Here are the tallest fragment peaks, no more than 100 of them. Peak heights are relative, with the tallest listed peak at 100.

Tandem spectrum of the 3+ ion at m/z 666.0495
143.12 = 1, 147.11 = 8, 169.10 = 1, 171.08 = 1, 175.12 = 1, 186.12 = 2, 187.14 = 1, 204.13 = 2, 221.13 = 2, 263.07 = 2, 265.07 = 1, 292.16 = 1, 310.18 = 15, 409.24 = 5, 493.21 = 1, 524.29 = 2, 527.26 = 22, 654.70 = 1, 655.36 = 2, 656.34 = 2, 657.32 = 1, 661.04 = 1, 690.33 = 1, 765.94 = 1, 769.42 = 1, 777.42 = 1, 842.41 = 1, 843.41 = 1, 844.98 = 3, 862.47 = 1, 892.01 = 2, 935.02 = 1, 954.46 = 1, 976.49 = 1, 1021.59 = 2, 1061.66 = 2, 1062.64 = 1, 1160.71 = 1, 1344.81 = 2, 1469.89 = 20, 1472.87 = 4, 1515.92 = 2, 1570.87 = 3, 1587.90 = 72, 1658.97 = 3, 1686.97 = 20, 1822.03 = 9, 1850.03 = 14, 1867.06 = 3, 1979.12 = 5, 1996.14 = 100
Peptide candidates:
  (cam)-RPTDKPLRLPLQDVYK: fairly confident, 85%
PTMs: carbamidomethylation on the N-terminus
Molecular formula: C90H150N26O25
Theoretical neutral mass: 1995.1265 Da
Precursor error: +0.1 ppm
Cleavages seen: 10 of 15
Stretches of unproven order: P2-D4, P6-R8, P10-L11
Ions assigned: 147.11 y1, 292.16 y2-H2O, 310.18 y2, 409.24 y3, 527.26 b4, 655.36 b5, 862.47 y7, 892.01 y15^2, 1021.59 b8, 1344.81 b11, 1469.89 y12, 1472.87 b12, 1570.87 b13-NH3, 1587.90 b13, 1658.97 a14, 1686.97 b14, 1822.03 a15, 1850.03 b15, 1996.14 parent

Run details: The sample was sourced from Verticillium dahliae JR2. Experimental condition: strain: JR2; material: mycelium; medium: simulated xylem medium; time: 2 days; extract: GFP pull-down eluate. The digest was prepared with trypsin. Acquisition instrument: Q Exactive HF. Multiply charged fragments may be listed at their singly charged m/z, since the data were charge-deconvoluted.